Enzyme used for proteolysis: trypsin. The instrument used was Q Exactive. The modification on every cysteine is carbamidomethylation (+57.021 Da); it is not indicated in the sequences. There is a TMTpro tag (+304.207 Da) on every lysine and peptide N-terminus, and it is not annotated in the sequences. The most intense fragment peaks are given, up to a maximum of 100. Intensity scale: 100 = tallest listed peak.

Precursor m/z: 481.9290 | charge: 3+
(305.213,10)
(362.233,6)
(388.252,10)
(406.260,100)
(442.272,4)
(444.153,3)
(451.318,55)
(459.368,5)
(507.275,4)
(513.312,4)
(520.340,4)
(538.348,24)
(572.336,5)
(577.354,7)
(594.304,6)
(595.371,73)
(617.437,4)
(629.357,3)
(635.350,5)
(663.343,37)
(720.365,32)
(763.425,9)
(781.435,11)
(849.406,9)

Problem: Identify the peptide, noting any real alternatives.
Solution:
* TPCGEGSK (confidence 99%)

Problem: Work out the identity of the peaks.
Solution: y1+ +K (451.318), y2+ +S (538.348), y3+ +G (595.371), y5+ +GE (781.435), b1+ +T (406.260), b3+ +PC (663.343), b4+ +G (720.365), b5+ +E (849.406), y2-H2O+ (520.340), y5-H2O+ (763.425), a3+ (635.350), int. PCGE (444.153), tag ion (305.213)

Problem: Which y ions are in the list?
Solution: y1, y2, y3 and y5.